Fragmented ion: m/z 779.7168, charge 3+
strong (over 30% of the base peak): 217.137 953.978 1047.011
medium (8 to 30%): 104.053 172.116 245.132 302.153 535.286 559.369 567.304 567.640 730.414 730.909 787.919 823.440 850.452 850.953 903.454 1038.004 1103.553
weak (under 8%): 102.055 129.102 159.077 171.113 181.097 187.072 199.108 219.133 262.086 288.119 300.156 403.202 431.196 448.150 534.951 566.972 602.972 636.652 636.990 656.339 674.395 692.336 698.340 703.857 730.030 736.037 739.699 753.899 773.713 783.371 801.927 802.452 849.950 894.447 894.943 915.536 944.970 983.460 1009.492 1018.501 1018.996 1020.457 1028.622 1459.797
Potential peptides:
1. MLGETC[Carbamidomethyl]ADC[Carbamidomethyl]GTILLQDKQRK - confident, 99%
Modifications: carbamidomethylation on C6 and carbamidomethylation on C9 | Elemental formula: C95H165N29O33S3 | Precursor mass error: -0.0 ppm | Intensity explained: 75% | Source protein: Protein ZNRD2 (ZNRD2, O60232) | Residues: 48-67 | Order not shown by the fragments: C9-I12, K17-K20
Identified fragments: 559.369 y4+, 674.395 y5+ +D, 802.452 y6+ +Q, 915.536 y7+ +L, 1028.622 y8+ +L, 1459.797 y12+, 787.919 y13++ +D, 823.440 y14++ +A, 903.454 y15++ +C[Carbamidomethyl], 953.978 y16++ +T, 1018.501 y17++ +E, 1047.011 y18++ +G, 698.340 y18+++, 1103.553 y19++ +L, 736.037 y19+++, 245.132 b2+ +ML, 302.153 b3+ +G, 431.196 b4+ +E, 129.102 y1-H2O+, 894.447 y15-H2O++, 894.943 y15-NH3++, 944.970 y16-H2O++, 1009.492 y17-H2O++, 1038.004 y18-H2O++, 217.137 a2+, 403.202 a4+, 773.713 prec-H2O+++, 159.077 internal GT, 171.113 internal LG, 187.072 internal GE, 262.086 internal TC[Carbamidomethyl], 288.119 internal GET, 300.156 internal LGE, 448.150 internal GETC[Carbamidomethyl], 102.055 imm. E, 104.053 imm. M, 1018.996 y17++ isotope

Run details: Derived from Homo sapiens. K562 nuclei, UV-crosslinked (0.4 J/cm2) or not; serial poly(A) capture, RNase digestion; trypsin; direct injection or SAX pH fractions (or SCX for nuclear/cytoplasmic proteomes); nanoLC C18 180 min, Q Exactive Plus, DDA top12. Sample details: strain: K562; material: cytoplasmic fraction; extract: total protein; method: nanoLC-MS/MS Q Exactive Plus, data-dependent. Protease used: trypsin. The data were collected using HCD fragmentation.